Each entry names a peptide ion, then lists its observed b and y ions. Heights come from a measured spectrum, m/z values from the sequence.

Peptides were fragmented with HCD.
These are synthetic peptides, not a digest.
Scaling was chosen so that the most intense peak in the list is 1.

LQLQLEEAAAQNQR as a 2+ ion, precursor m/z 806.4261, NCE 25
175.119  0.06 y1
242.150  1.00 b2
303.178  0.07 y2
355.234  0.36 b3
417.220  0.24 y3
483.293  0.26 b4
545.279  0.28 y4
565.283  0.01 y10++
596.377  0.21 b5
616.316  0.52 y5
629.313  0.05 y11++
685.855  0.22 y12++
687.353  0.49 y6
725.419  0.10 b6
749.884  0.04 y13++
758.390  0.40 y7
854.462  0.08 b7
887.433  0.42 y8
925.499  0.09 b8
996.536  0.09 b9
1016.476  0.59 y9
1067.573  0.05 b10
1129.560  0.48 y10
1195.632  0.03 b11
1257.618  0.27 y11
1370.702  0.31 y12

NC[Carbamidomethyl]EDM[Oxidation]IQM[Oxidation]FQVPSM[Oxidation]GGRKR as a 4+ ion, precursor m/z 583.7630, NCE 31
175.119  0.18 y1
275.081  0.16 b2
302.164  0.07 y8+++
303.214  0.02 y2
404.123  0.06 b3
404.216  0.03 y7++
426.896  0.01 y11+++
452.743  1.00 y8++
475.908  0.02 y12+++
502.277  0.51 y9++
518.594  0.03 y13+++
519.150  0.14 b4
566.306  0.56 y10++
639.840  0.63 y11++
643.643  0.01 y16+++
666.186  0.39 b5
713.358  0.42 y12++
720.393  0.11 y6
777.387  0.14 y13++
779.270  0.12 b6
833.929  0.03 y14++
904.478  0.04 y8
907.328  0.07 b7
1054.364  0.03 b8

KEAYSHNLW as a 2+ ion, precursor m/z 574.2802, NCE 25
205.097  0.17 y1
258.145  0.03 b2
318.181  0.13 y2
329.182  0.03 b3
358.672  0.05 b6++
415.693  0.75 b7++
432.224  0.02 y3
472.235  1.00 b8++
492.245  0.05 b4
569.283  0.05 y4
579.277  0.02 b5
656.315  0.08 y5
716.336  0.12 b6
819.378  0.05 y6
830.379  0.16 b7
890.416  0.16 y7
943.463  0.18 b8
1019.458  0.16 y8

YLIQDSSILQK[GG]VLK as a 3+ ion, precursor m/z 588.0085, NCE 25
147.113  0.12 y1
260.197  0.08 y2
277.155  0.42 b2
359.265  0.05 y3
365.235  0.02 y5++
390.239  0.04 b3
421.777  0.10 y6++
478.319  0.03 y7++
518.297  0.02 b4
565.351  0.03 y9++
601.403  0.13 y4
622.864  0.07 y10++
633.324  0.02 b5
686.893  0.24 y11++
702.380  0.03 b11++
720.356  0.01 b6
729.462  0.24 y5
743.435  1.00 y12++
751.914  0.01 b12++
799.977  0.13 y13++
807.388  0.07 b7
842.546  0.21 y6
920.472  0.05 b8
955.630  0.03 y7
1033.556  0.01 b9
1042.662  0.02 y8
1129.694  0.02 y9
1244.721  0.07 y10

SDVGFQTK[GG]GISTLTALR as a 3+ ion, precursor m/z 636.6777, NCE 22
175.119  0.04 y1
203.066  0.17 b2
287.190  0.03 y5++
288.203  0.05 y2
302.135  0.17 b3
337.713  0.03 y6++
359.156  0.11 b4
359.240  0.15 y3
381.229  0.10 y7++
437.771  0.02 y8++
460.288  0.71 y4
466.282  0.04 y9++
489.238  0.06 b8++
506.225  0.17 b5
517.749  0.08 b9++
573.372  0.37 y5
574.291  0.19 b10++
587.351  0.11 y10++
617.807  0.13 b11++
634.283  0.13 b6
637.875  0.20 y11++
668.331  0.06 b12++
674.420  0.39 y6
701.904  0.18 y12++
724.873  0.05 b13++
735.331  0.08 b7
761.452  1.00 y7
775.438  0.21 y13++
803.949  0.86 y14++
853.483  0.29 y15++
874.536  0.07 y8
910.997  0.02 y16++
931.557  0.27 y9
977.469  0.08 b8
1034.490  0.23 b9
1147.574  0.14 b10
1234.606  0.02 b11
1335.654  0.02 b12

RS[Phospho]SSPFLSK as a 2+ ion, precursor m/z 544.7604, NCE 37
147.113  1.00 y1
234.145  0.80 y2
324.107  0.10 b2
347.229  0.17 y3
498.171  0.35 b4
742.292  0.61 b6
855.376  0.09 b7

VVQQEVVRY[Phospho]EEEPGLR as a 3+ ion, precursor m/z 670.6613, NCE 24
175.119  0.06 y1
199.144  0.62 b2
221.642  0.09 y4++
327.203  0.32 b3
442.277  0.49 y4
455.261  0.06 b4
469.775  0.06 b8++
571.320  0.23 y5
584.304  0.12 b5
591.289  0.13 b9++
614.772  0.53 y9++
655.811  0.23 b10++
664.306  0.66 y10++
683.372  0.10 b6
700.362  0.30 y6
713.840  0.50 y11++
720.332  0.18 b11++
778.361  0.64 y12++
782.441  0.08 b7
784.853  0.13 b12++
829.405  0.06 y7
833.380  0.27 b13++
842.391  0.51 y13++
906.420  1.00 y14++
955.954  0.47 y15++
1072.435  0.04 y8

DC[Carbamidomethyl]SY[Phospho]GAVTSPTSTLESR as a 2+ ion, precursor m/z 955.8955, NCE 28
175.119  0.02 y1
262.151  0.13 y2
276.065  0.11 b2
363.097  0.03 b3
391.194  0.06 y3
504.278  0.06 y4
605.325  0.07 y5
606.127  0.03 b4
663.148  0.03 b5
692.357  0.06 y6
734.185  0.18 b6
833.254  0.15 b7
890.458  0.68 y8
934.301  0.03 b8
977.490  0.56 y9
1021.333  0.02 b9
1078.537  1.00 y10
1177.606  0.45 y11
1248.643  0.16 y12
1305.664  0.34 y13
1548.694  0.06 y14
1635.726  0.02 y15

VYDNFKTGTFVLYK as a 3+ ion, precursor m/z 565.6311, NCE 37
147.113  0.62 y1
263.139  0.11 b2
310.176  1.00 y2
423.260  0.53 y3
522.329  0.19 y4
528.808  0.09 y9++
602.342  0.05 y10++
669.397  0.04 y5
716.877  0.10 y12++
770.445  0.04 y6
798.409  0.09 y13++
827.466  0.29 y7
928.514  0.63 y8
1056.609  0.28 y9
1173.557  0.04 b10
1203.677  0.04 y10

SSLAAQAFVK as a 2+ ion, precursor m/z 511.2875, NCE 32
147.113  0.13 y1
175.071  0.25 b2
246.181  0.11 y2
288.155  0.20 b3
332.195  0.02 y6++
359.193  0.08 b4
393.250  0.15 y3
424.255  0.05 y8++
430.230  0.02 b5
464.287  0.17 y4
592.345  0.16 y5
663.382  0.68 y6
734.420  1.00 y7
847.504  0.20 y8
934.536  0.01 y9

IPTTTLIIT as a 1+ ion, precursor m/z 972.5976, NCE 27
211.144  0.02 b2
312.192  0.02 b3
413.239  0.05 b4
514.287  0.43 b5
627.371  1.00 b6
740.455  0.90 b7
853.539  0.34 b8
859.513  0.05 y8